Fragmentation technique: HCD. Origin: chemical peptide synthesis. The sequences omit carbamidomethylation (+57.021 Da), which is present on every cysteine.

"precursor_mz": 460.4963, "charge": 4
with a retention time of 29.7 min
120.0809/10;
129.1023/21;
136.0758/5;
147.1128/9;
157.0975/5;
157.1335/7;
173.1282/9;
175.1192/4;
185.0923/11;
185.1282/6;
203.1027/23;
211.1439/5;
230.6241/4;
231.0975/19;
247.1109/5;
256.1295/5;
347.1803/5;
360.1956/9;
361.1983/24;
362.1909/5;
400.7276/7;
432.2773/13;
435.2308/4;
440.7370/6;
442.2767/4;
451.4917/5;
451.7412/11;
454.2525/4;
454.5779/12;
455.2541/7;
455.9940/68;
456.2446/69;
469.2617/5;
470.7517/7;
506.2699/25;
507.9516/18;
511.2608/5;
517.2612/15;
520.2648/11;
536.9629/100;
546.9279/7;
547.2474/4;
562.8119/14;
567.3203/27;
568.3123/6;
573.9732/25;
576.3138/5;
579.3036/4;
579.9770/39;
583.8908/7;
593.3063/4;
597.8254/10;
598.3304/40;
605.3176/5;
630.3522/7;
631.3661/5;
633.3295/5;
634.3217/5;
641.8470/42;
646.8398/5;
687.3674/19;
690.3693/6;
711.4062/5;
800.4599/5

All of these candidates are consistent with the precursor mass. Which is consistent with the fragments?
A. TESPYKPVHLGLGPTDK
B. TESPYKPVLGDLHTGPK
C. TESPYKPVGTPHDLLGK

A fits best. The number of matched b and y ions is 17 for A, 9 for B and 10 for C.

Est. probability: 0.99
Fragment ions:
536.96 y15+++
456.24 prec-NH3++++
455.99 prec-H2O++++
579.98 y16+++
567.32 y11++
203.10 a2
129.10 y1-H2O
231.10 b2
687.37 y7
507.95 y14+++
517.26 y5
520.26 b9++
185.09 int SP
147.11 y1
400.73 y8++
630.35 y6
690.37 b13++
136.08 Y immonium
469.26 y9++
256.13 int GPT
605.32 b11++
157.10 int SP-CO
631.37 y12++
511.26 b9-H2O++
347.18 b9+++
230.62 y4++